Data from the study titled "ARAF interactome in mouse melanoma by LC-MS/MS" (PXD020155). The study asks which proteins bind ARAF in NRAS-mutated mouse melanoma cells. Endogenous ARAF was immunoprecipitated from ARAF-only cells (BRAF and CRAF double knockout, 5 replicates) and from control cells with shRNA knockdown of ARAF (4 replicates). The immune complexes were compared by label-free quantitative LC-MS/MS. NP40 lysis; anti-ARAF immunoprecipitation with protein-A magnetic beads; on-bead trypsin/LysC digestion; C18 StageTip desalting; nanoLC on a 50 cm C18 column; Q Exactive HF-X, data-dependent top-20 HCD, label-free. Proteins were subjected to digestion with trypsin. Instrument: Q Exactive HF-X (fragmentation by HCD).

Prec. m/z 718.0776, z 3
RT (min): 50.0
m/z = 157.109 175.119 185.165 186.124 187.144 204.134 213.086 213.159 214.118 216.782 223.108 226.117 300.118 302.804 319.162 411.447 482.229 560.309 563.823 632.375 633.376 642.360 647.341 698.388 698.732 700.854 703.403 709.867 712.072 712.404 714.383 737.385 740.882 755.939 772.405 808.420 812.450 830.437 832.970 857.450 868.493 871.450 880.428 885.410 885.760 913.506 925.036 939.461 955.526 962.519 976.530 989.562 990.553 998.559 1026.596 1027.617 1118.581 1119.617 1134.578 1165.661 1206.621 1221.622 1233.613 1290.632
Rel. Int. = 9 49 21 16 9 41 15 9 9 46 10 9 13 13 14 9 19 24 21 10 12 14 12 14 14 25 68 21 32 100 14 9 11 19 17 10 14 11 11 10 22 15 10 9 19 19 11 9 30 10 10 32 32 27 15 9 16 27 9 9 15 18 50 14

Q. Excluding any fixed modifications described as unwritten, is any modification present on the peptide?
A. None to report.

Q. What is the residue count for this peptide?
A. It has 20 residues.

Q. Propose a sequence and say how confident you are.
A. RTTNTPTVVRITVAPGALER
How sure: very high

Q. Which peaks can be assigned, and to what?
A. 175.119 y1 +R; 642.360 y6; 812.450 y8 +VA; 913.506 y9 +T; 1026.596 y10 +I; 998.559 y19++; 772.405 b7; 871.450 b8 +V; 563.823 b10++ +VR; 755.939 b14++; 832.970 b16++ +PG; 868.493 b17++ +A; 925.036 b18++ +L; 989.562 b19++ +E; 157.109 y1-H2O; 1165.661 y11-NH3; 632.375 y12-H2O++; 712.072 parent-H2O+++; 712.404 parent-NH3+++; 226.117 int. APG

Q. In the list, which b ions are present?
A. b7, b8, b10, b14, b16, b17, b18 and b19.

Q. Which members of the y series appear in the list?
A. y1, y6, y8, y9, y10 and y19.

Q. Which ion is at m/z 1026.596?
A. Ion y10 is the peak at m/z 1026.596: the last 10 residues (ITVAPGALER), charge 1+.